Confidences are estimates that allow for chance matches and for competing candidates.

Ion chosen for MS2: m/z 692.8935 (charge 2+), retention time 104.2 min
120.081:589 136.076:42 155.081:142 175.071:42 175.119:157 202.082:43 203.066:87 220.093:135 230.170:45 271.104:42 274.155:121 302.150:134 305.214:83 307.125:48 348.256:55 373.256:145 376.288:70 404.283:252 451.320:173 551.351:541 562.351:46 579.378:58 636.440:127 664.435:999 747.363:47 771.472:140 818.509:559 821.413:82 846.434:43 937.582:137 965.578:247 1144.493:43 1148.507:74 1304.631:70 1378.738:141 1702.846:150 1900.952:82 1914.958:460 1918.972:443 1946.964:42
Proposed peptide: (+304.21)-VFLPGFLSSN 0.99
Modifications: a TMTpro tag on the N-terminus; Chemical formula: C60[13C]7H102N12[15N]2O17; Calculated mass: 1383.7723 Da; Intensity explained: 61%; Cleavages seen: 7 of 9; Observed mass: 1383.772 Da; Specificity: one end was not made by the enzyme; Order taken from the database: P4-G5, S9-N10
Fragment matches: imm. F (120.08), internal PG (155.08), internal SS (175.07), y2-H2O (202.08), y2-NH3 (203.07), y2 (220.09), internal PGF (302.15), tag ion (305.21), y3 (307.13), a1 (376.29), b1 (404.28), b2 (551.35), a3 (636.44), b3 (664.44), b5 (818.51), a6 (937.58), b6 (965.58)

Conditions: The specimen is from Rattus norvegicus. The peptides result from digestion with trypsin. Data acquired on Q Exactive HF.